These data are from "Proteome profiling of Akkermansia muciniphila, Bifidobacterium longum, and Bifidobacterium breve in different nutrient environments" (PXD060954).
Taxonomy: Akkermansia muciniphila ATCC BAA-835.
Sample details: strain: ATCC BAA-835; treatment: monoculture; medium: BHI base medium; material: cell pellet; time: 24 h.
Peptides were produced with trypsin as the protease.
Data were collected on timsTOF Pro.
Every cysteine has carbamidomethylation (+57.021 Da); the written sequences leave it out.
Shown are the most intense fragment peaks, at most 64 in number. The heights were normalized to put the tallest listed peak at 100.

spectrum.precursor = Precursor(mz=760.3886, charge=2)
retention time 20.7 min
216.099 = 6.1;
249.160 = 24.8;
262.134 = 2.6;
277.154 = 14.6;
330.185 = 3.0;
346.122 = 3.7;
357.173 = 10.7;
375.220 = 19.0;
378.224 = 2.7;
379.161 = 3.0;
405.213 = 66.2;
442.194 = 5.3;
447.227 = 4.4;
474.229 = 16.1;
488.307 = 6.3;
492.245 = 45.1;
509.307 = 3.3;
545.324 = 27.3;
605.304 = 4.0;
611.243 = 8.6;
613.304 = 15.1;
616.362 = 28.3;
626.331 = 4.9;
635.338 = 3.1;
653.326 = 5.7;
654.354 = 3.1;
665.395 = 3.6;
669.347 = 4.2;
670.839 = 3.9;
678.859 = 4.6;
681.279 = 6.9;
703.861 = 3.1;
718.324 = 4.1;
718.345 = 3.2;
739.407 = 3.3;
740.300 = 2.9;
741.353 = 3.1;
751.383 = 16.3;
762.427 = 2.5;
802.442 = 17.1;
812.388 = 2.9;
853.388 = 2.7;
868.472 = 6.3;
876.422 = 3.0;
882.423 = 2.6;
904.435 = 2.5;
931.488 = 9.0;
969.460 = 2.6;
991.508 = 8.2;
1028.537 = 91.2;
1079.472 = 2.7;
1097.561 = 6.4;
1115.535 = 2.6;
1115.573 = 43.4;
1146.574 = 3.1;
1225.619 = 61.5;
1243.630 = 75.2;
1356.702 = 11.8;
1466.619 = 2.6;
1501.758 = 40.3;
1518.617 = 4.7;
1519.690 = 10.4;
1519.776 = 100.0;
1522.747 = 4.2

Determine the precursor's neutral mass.
The m/z less the proton mass (1.00728), all multiplied by 2, is 1518.763 Da.

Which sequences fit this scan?
YIQSPEWAGILDK (near certain, 99%)

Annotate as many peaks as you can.
internal QS: 216.099
a2: 249.160
b2: 277.154
y3: 375.220
b3: 405.213
internal QSPE: 442.194
b4-H2O: 474.229
y4: 488.307
b4: 492.245
y5: 545.324
y6: 616.362
y12 2+: 678.859
b6: 718.345
precursor-H2O 2+: 751.383
y7: 802.442
y8: 931.488
y9: 1028.537
y10-H2O: 1097.561
y10: 1115.573
y11-H2O: 1225.619
y11: 1243.630
y12: 1356.702
precursor: 1519.776

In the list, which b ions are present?
b2, b3, b4 and b6.

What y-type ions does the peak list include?
y3, y4, y5, y6, y7, y8, y9, y10, y11 and y12.